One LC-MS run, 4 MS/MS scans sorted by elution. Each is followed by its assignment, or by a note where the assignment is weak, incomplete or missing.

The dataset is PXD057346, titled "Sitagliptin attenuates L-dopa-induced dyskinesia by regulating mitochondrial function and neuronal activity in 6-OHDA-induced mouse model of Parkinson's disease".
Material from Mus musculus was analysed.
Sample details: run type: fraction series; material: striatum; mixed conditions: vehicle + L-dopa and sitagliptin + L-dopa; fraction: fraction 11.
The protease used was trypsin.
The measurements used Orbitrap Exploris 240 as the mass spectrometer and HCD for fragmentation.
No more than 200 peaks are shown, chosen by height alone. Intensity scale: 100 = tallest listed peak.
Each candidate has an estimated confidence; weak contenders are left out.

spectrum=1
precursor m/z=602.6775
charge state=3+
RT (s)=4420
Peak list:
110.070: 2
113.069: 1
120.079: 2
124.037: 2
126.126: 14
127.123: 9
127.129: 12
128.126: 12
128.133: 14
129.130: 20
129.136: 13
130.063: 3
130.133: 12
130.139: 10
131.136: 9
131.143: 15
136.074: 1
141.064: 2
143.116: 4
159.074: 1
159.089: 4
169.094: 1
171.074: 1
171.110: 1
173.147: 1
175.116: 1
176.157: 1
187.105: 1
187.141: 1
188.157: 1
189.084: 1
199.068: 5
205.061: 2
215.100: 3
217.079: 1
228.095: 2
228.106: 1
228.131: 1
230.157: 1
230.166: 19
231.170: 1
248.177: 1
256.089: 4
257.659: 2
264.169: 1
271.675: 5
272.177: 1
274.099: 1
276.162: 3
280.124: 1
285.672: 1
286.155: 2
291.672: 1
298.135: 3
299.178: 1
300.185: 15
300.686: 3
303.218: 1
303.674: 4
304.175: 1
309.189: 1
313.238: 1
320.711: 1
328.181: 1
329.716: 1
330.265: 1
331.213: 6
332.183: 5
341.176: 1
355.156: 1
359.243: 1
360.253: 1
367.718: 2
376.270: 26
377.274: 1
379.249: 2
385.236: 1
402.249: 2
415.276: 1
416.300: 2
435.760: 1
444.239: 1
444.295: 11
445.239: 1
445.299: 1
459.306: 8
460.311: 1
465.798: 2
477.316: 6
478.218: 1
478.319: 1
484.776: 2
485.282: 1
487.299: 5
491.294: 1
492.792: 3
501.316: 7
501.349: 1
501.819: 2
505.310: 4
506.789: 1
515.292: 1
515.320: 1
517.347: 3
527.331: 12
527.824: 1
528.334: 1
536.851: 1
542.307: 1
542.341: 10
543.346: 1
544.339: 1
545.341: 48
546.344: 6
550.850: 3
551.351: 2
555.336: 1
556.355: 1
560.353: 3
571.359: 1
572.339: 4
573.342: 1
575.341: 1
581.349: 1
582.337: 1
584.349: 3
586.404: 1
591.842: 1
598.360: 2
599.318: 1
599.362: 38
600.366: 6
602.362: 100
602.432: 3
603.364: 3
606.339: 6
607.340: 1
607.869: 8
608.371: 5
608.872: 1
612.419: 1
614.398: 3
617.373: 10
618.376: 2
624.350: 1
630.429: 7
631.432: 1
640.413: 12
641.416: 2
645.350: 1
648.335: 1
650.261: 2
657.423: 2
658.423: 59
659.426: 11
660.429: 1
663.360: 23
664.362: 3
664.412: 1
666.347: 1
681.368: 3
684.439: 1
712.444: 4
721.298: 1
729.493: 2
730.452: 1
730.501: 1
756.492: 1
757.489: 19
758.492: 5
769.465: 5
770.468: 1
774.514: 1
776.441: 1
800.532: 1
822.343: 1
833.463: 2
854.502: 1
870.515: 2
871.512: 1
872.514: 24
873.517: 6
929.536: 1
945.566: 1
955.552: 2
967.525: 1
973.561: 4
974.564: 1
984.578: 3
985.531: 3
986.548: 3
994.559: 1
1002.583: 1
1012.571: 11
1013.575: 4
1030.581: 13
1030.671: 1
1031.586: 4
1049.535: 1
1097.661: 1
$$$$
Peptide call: unidentified

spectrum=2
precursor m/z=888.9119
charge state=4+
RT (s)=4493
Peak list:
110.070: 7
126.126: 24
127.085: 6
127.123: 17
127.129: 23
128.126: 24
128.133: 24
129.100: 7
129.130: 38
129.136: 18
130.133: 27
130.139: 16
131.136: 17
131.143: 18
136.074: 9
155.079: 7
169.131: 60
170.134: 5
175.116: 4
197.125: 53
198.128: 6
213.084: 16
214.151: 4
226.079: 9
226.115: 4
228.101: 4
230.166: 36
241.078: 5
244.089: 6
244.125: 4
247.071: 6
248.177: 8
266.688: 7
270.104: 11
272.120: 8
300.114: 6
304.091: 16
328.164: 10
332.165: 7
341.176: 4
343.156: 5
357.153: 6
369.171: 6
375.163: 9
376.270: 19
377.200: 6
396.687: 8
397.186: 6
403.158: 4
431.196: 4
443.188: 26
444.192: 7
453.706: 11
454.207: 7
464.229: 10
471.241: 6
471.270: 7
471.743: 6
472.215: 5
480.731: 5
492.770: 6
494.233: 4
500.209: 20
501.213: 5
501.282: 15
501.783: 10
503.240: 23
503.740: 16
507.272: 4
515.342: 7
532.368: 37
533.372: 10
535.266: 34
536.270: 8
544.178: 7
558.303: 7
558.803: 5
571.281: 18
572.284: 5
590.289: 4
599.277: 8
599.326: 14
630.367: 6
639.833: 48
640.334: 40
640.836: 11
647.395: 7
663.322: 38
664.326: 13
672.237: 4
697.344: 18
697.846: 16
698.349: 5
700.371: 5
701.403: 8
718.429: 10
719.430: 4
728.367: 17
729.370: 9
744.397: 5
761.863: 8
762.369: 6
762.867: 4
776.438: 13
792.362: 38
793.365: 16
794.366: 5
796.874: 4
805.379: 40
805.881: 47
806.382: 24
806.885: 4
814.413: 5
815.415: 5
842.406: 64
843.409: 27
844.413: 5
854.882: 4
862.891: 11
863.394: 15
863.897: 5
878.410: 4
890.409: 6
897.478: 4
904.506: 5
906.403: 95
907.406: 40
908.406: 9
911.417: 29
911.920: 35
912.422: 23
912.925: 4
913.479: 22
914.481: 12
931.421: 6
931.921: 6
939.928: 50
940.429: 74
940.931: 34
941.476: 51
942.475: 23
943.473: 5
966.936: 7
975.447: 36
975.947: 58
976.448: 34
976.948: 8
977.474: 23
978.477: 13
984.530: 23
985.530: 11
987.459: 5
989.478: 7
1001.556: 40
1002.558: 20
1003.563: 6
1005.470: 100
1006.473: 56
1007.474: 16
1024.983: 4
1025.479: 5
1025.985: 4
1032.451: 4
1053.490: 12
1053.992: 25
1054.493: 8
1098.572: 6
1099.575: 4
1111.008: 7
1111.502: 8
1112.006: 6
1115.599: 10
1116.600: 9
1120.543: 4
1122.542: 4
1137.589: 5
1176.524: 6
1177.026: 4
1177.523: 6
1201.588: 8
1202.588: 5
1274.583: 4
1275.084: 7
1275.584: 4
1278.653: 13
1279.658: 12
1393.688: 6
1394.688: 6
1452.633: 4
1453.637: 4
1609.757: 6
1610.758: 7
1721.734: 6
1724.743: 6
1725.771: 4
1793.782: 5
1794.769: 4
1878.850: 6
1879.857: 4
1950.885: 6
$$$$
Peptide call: [TMT6plex]-M[Oxidation]SAQENVPVMN[Deamidated]GVAGPDSEDYNPWADRK[TMT6plex], probable, 90%
Fragment matches: 1005.470 = b7; 906.403 = b6; 940.429 = y14^2 M+1; 842.406 = b6-CH4SO; 169.131 = VP-CO internal; 975.947 = y15^2 M+1; 1006.473 = b7 M+1; 197.125 = VP internal; 941.476 = b7-CH4SO; 939.928 = y14^2; 639.833 = y8^2; 805.881 = y11^2 M+1; 640.334 = y8^2 M+1; 805.379 = y11^2; 907.406 = b6 M+1; 1001.556 = y6; 129.130 = reporter; 663.322 = b4; 792.362 = b5; 532.368 = y2; 975.447 = y15^2; 230.166 = whole tag; 911.920 = y13^2 M+1; 940.931 = y14^2 M+2; 535.266 = b3; 976.448 = y15^2 M+2; 911.417 = y13^2; 130.133 = reporter; 843.409 = b6-CH4SO M+1; 443.188 = PVMN[Deamidated] internal; 1053.992 = y17^2 M+1; 128.126 = reporter; 128.133 = reporter; 126.126 = reporter; 806.382 = y11^2 M+2; 912.422 = y13^2 M+2; 977.474 = a7; 984.530 = y6-NH3; 942.475 = b7-CH4SO M+1; 127.129 = reporter; 1002.558 = y6 M+1; 500.209 = PVMN[Deamidated]G internal; 376.270 = y1; 129.136 = reporter; 697.344 = y9^2; 131.143 = reporter; 131.136 = reporter; 127.123 = reporter; 728.367 = b5-CH4SO; 213.084 = PD internal; 130.139 = reporter; 697.846 = y9^2 M+1; 793.365 = b5 M+1; 1007.474 = b7 M+2; 304.091 = MN[Deamidated]G internal; 863.394 = y12^2 M+1; 501.282 = y6^2; 599.326 = b4-CH4SO; 1278.653 = y8; 664.326 = b4 M+1; 978.477 = a7 M+1; 1053.490 = y17^2; 1279.658 = y8 M+1; 640.836 = y8^2 M+2; 985.530 = y6-NH3 M+1; 862.891 = y12^2; 270.104 = GPD internal; 501.783 = y6^2 M+1; 1115.599 = y7; 718.429 = y4; 464.229 = b2; 533.372 = y2 M+1; 328.164 = PVM internal; 1116.600 = y7 M+1; 226.079 = EN-H2O internal; 908.406 = b6 M+2; 375.163 = YNP internal; 136.074 = imm(Y); 729.370 = b5-CH4SO M+1; 272.120 = N[Deamidated]GV internal; 1054.493 = y17^2 M+2; 701.403 = y4-NH3; 1111.502 = y18^2 M+1; 536.270 = b3 M+1; 599.277 = PVMN[Deamidated]GV internal; 976.948 = y15^2 M+3; 1201.588 = b9; 761.863 = y10^2; 155.079 = GP internal; 515.342 = y2-NH3; 471.270 = b3-CH4SO; 966.936 = y15-NH3^2; 1275.084 = y21^2 M+1; 647.395 = y3; 544.178 = PDSED internal; 266.688 = y2^2; 444.192 = PVMN[Deamidated] internal M+1; 1610.758 = y11 M+1; 558.303 = y7^2; 1111.008 = y18^2; 1394.688 = y9 M+1; 931.921 = y14-NH3^2 M+1; 377.200 = b1; 127.085 = GP-CO internal; 630.367 = y3-NH3; 198.128 = VP internal M+1; 1878.850 = y14; 762.369 = y10^2 M+1; 1003.563 = y6 M+2; 1177.523 = y19^2 M+2; 300.114 = PDS internal; 247.071 = MN[Deamidated] internal; 244.089 = EN internal; 1393.688 = y9; 1112.006 = y18^2 M+2; 1176.524 = y19^2; 1098.572 = y7-NH3; 931.421 = y14-NH3^2; 1609.757 = y11; 492.770 = y6-NH3^2; 904.506 = y5; 1137.589 = b9-CH4SO; 698.349 = y9^2 M+2; 863.897 = y12^2 M+2; 844.413 = b6-CH4SO M+2; 170.134 = VP-CO internal M+1; 501.213 = PVMN[Deamidated]G internal M+1; 794.366 = b5 M+2; 1025.479 = y16^2 M+1; 987.459 = b7-H2O; 1202.588 = b9 M+1; 343.156 = ENV internal; 558.803 = y7^2 M+1; 943.473 = b7-CH4SO M+2; 912.925 = y13^2 M+3; 507.272 = a3; 878.410 = a6; 719.430 = y4 M+1; 1099.575 = y7-NH3 M+1; 1177.026 = y19^2 M+1; 1879.857 = y14 M+1; 1275.584 = y21^2 M+2; 403.158 = VMN[Deamidated]G internal; 796.874 = y11-NH3^2; 806.885 = y11^2 M+3; 1025.985 = y16^2 M+2; 1024.983 = y16^2; 762.867 = y10^2 M+2; 1274.583 = y21^2; 226.115 = AGP internal

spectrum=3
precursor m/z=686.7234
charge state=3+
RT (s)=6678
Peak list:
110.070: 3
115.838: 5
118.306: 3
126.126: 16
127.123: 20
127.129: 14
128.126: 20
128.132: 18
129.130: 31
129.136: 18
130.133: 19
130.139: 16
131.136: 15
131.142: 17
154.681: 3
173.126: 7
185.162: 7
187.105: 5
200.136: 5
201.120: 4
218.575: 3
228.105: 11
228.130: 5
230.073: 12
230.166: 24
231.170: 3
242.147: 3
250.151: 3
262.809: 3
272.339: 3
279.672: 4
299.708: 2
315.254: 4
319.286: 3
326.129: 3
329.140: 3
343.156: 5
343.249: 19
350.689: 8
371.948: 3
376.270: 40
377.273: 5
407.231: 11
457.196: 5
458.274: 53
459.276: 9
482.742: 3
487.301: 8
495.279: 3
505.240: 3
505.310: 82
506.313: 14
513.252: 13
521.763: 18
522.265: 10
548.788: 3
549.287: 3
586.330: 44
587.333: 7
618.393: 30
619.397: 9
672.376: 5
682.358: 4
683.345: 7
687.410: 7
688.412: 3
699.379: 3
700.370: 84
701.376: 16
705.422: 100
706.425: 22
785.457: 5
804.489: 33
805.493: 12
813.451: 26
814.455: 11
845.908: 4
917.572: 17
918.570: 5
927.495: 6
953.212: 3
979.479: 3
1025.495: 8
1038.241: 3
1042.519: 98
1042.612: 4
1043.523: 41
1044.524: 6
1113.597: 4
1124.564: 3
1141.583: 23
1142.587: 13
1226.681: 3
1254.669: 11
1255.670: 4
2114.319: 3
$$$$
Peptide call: [TMT6plex]-LN[Deamidated]QNLNDVLVSLEK[TMT6plex], secure, 99%
Fragment matches: 705.422 = y4; 1042.519 = b7; 700.370 = b4; 505.310 = y2; 458.274 = b2; 586.330 = b3; 1043.523 = b7 M+1; 376.270 = y1; 804.489 = y5; 129.130 = reporter; 618.393 = y3; 813.451 = b5; 230.166 = whole tag; 1141.583 = b8; 706.425 = y4 M+1; 127.123 = reporter; 128.126 = reporter; 343.249 = b1; 130.133 = reporter; 129.136 = reporter; 128.132 = reporter; 917.572 = y6; 131.142 = reporter; 126.126 = reporter; 130.139 = reporter; 701.376 = b4 M+1; 131.136 = reporter; 127.129 = reporter; 506.313 = y2 M+1; 1142.587 = b8 M+1; 230.073 = ND internal; 805.493 = y5 M+1; 814.455 = b5 M+1; 1254.669 = b9; 619.397 = y3 M+1; 459.276 = b2 M+1; 1025.495 = b7-NH3; 487.301 = y2-H2O; 173.126 = SL-CO internal; 587.333 = b3 M+1; 683.345 = b4-NH3; 687.410 = y4-H2O; 1044.524 = b7 M+2; 927.495 = b6; 200.136 = NL-CO internal; 457.196 = NLND internal; 785.457 = a5; 672.376 = a4; 343.156 = LND internal; 187.105 = VS internal; 377.273 = y1 M+1; 918.570 = y6 M+1; 228.130 = NL internal; 1255.670 = b9 M+1; 315.254 = a1; 1113.597 = a8; 682.358 = b4-H2O; 201.120 = SL internal; 1226.681 = a9; 329.140 = NDV internal; 688.412 = y4-H2O M+1; 1124.564 = b8-NH3; 231.170 = whole tag M+1

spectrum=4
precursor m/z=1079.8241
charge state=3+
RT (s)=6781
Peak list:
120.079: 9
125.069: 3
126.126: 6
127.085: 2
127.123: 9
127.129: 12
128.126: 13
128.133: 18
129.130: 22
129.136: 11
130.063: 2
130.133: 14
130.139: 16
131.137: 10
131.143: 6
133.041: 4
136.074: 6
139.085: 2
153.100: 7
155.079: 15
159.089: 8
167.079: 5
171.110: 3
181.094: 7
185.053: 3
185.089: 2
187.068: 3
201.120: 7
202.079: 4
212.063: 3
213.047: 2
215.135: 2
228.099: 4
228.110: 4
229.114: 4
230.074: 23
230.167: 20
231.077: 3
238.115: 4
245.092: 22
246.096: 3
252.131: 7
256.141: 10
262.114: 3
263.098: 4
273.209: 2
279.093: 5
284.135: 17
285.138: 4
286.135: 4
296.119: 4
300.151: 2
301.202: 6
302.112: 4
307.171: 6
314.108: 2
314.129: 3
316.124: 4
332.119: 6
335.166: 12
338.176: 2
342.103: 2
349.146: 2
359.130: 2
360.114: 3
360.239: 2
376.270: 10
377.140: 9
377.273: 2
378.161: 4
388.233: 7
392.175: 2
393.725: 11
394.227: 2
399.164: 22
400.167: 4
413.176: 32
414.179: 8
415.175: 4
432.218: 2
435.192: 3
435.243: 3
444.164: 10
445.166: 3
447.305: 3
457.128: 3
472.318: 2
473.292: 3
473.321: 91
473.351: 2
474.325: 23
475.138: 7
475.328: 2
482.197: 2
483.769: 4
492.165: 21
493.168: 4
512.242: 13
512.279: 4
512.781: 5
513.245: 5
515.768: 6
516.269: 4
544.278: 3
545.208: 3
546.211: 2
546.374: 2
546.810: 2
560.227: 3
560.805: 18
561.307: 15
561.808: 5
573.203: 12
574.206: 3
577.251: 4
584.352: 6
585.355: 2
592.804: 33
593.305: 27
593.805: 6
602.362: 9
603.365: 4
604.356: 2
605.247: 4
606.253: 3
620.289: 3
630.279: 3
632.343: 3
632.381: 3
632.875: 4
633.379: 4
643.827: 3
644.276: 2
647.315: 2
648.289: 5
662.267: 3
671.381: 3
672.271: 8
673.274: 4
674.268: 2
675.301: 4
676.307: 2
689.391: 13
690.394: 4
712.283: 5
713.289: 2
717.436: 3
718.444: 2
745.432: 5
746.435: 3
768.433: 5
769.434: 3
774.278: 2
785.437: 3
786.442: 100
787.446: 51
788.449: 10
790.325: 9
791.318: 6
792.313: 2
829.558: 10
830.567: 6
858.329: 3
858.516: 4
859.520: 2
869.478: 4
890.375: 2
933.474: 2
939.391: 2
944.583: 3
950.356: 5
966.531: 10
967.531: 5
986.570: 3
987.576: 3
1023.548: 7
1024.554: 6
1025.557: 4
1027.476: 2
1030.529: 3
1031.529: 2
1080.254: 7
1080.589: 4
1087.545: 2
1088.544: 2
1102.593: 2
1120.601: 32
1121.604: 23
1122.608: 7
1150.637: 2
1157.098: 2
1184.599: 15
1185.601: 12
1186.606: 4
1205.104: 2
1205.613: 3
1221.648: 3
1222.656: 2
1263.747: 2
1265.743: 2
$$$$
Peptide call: DNFDIGEVC[Carbamidomethyl]PWEVYDLTPGPM[Oxidation]PSEPK[TMT6plex], secure, 98%
Fragment matches: 786.442 = y5; 473.321 = y2; 787.446 = y5 M+1; 592.804 = y9^2; 413.176 = PWE internal; 1120.601 = y9-CH4SO; 593.305 = y9^2 M+1; 230.074 = b2; 474.325 = y2 M+1; 1121.604 = y9-CH4SO M+1; 129.130 = reporter; 399.164 = PGPM[Oxidation] internal; 245.092 = PM[Oxidation] internal; 492.165 = b4; 230.167 = whole tag; 560.805 = y9-CH4SO^2; 128.133 = reporter; 284.135 = PW internal; 130.139 = reporter; 561.307 = y9-CH4SO^2 M+1; 155.079 = PG internal; 1184.599 = y9; 130.133 = reporter; 689.391 = y4; 512.242 = PWEV internal; 128.126 = reporter; 1185.601 = y9 M+1; 127.129 = reporter; 573.203 = C[Carbamidomethyl]PWE internal; 129.136 = reporter; 393.725 = y5^2; 966.531 = y7-CH4SO; 256.141 = PW-CO internal; 444.164 = C[Carbamidomethyl]PW internal; 788.449 = y5 M+2; 131.137 = reporter; 376.270 = y1; 120.079 = imm(F); 127.123 = reporter; 377.140 = b3; 602.362 = y3; 790.325 = PWEVYD internal; 159.089 = imm(W); 414.179 = PWE internal M+1; 252.131 = PGP internal; 475.138 = b4-NH3; 201.120 = DI-CO internal; 1023.548 = y8-CH4SO; 1122.608 = y9-CH4SO M+2; 126.126 = reporter; 515.768 = y7^2; 136.074 = imm(Y); 584.352 = y3-H2O; 593.805 = y9^2 M+2; 131.143 = reporter; 1024.554 = y8-CH4SO M+1; 768.433 = y5-H2O; 967.531 = y7-CH4SO M+1; 279.093 = YD internal; 167.079 = PS-H2O internal; 561.808 = y9-CH4SO^2 M+2; 513.245 = PWEV internal M+1; 483.769 = y7-CH4SO^2; 605.247 = b5; 229.114 = DI internal; 286.135 = DIG internal; 1025.557 = y8-CH4SO M+2; 869.478 = y6-CH4SO; 296.119 = PSE-H2O internal; 202.079 = a2; 400.167 = PGPM[Oxidation] internal M+1; 512.279 = y8-CH4SO^2; 133.041 = imm(C(cam)); 603.365 = y3 M+1; 690.394 = y4 M+1; 302.112 = GPM[Oxidation] internal; 378.161 = VYD internal; 516.269 = y7^2 M+1; 493.168 = b4 M+1; 263.098 = FD internal; 577.251 = a5; 415.175 = DIGE internal; 675.301 = PWEVY internal; 285.138 = PW internal M+1; 316.124 = WE internal; 1186.606 = y9 M+2; 662.267 = b6; 187.068 = GE internal; 360.114 = b3-NH3; 262.114 = NF internal; 574.206 = C[Carbamidomethyl]PWE internal M+1; 314.129 = PSE internal; 544.278 = y8^2; 606.253 = b5 M+1; 231.077 = b2 M+1; 246.096 = PM[Oxidation] internal M+1; 1221.648 = y10-CH4SO; 1030.529 = y7; 445.166 = C[Carbamidomethyl]PW internal M+1; 769.434 = y5-H2O M+1; 171.110 = IG internal; 212.063 = b2-H2O; 671.381 = y4-H2O; 185.089 = PS internal; 300.151 = IGE internal; 475.328 = y2 M+2; 933.474 = y6; 774.278 = b7-NH3; 676.307 = PWEVY internal M+1; 127.085 = PG-CO internal; 392.175 = EVY internal; 377.273 = y1 M+1; 1031.529 = y7 M+1; 215.135 = LT internal; 585.355 = y3-H2O M+1; 1088.544 = y8 M+1; 349.146 = a3; 1222.656 = y10-CH4SO M+1; 1087.545 = y8; 213.047 = b2-NH3; 394.227 = y5^2 M+1; 359.130 = b3-H2O; 890.375 = b8